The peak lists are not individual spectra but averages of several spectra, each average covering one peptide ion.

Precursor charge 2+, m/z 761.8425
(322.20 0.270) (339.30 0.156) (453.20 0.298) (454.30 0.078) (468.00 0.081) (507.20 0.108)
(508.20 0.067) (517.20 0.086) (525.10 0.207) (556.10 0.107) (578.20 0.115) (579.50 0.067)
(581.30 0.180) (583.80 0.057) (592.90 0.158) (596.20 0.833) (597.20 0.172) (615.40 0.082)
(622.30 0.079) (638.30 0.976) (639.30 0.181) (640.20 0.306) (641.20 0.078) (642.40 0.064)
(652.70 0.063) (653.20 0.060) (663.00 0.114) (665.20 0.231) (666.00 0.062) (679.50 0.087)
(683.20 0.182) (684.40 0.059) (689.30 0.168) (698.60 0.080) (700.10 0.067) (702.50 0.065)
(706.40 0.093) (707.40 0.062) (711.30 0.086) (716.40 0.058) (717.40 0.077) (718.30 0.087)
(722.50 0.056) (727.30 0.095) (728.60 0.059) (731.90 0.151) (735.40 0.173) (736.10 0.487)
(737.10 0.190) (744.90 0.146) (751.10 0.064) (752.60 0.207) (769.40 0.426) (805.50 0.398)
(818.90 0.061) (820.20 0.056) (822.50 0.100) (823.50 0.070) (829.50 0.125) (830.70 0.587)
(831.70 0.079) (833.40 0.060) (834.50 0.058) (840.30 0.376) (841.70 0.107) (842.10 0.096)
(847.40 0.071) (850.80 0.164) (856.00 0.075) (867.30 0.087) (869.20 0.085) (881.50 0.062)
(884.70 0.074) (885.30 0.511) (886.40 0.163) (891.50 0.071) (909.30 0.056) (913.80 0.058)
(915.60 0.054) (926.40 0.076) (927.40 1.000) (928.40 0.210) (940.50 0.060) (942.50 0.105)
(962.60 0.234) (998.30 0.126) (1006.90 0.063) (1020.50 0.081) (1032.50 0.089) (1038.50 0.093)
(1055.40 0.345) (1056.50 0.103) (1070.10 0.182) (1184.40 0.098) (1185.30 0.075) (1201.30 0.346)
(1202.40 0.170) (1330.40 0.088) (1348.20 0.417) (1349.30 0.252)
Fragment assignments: 322.20 -> y2, 453.20 -> y3, 581.30 -> y4, 638.30 -> y5, 769.40 -> y6, 840.30 -> y7, 927.40 -> y8, 998.30 -> y9, 1055.40 -> y10, 1184.40 -> y11, 592.90 -> y11²⁺, 706.40 -> y13²⁺, 339.30 -> b3, 468.00 -> b4, 525.10 -> b5, 596.20 -> b6, 683.20 -> b7, 885.30 -> b9, 942.50 -> b10, 1201.30 -> b12, 909.30 -> y8-H2O, 507.20 -> b5-H2O, 578.20 -> b6-H2O, 665.20 -> b7-H2O, 867.30 -> b9-H2O, 1330.40 -> b13-H2O, 454.30 -> y3 isotope, 597.20 -> b6 isotope, 639.30 -> y5 isotope, 886.40 -> b9 isotope, 928.40 -> y8 isotope, 1056.50 -> y10 isotope, 1185.30 -> y11 isotope, 1202.40 -> b12 isotope
Matches:
- Q[-17.0265]QVEGASAMGQMFR	99%
Mods: cyclisation to pyroglutamate on Q1; Chemical formula: C63H99N19O21S2; Calculated monoisotopic mass: 1521.6704 Da; Intensity explained: 52%; Bonds covered: 11 of 13; Protein: Protein YdgA (ydgA, P77804); Residues the ladder does not order: Q2-V3, F13-R14

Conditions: Organism: Escherichia coli. The experiment used CID for fragmentation. Fragment masses are of low resolution, good to about 0.5 m/z.